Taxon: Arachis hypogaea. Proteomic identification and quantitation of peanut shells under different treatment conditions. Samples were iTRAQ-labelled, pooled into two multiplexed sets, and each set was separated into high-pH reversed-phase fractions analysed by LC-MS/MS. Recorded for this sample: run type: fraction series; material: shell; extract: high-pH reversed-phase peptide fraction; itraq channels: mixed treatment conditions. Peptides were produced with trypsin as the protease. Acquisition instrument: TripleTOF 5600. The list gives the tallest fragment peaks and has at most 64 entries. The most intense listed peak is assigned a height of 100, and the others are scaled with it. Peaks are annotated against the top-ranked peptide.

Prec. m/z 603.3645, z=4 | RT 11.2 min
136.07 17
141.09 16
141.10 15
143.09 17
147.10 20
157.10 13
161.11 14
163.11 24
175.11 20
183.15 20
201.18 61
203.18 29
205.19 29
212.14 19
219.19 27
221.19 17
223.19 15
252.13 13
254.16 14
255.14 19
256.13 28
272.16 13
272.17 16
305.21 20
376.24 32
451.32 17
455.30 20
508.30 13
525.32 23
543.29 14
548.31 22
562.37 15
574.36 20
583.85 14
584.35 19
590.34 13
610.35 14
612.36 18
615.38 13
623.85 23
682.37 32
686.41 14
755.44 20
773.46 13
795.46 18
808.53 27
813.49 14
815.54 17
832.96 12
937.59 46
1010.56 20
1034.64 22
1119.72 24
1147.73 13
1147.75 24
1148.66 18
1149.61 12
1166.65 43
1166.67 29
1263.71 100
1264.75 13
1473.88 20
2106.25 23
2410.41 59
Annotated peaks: 272.17: y2 | 525.32: y4 | 612.36: y5 | 1166.67: y11 | 1263.71: y12 | 1473.88: y14 | 376.24: b1 | 808.53: b2 | 937.59: b3 | 1034.64: b4 | 1147.73: b5 | 574.36: b5^2+ | 255.14: y2-NH3 | 508.30: y4-NH3 | 682.37: y6-NH3 | 795.46: y7-NH3 | 1148.66: y11-H2O | 623.85: y12-NH3^2+ | 252.13: internal-PPG | 256.13: internal-PGT | 305.21: whole tag
Peptide matches: {"[+304.2054]-AK[+304.2054]EPLPPGTVLSSPRPR": "confident, 99%"}
Monoisotopic mass: 2409.4317 Da | Precursor error: -1.2 ppm | Backbone bonds with an ion: 9 of 16 | Organism: Arachis hypogaea | Neutral mass: 2409.429 Da | Order not fixed by the main ion series: P7-S12, P14-R15, P16-R17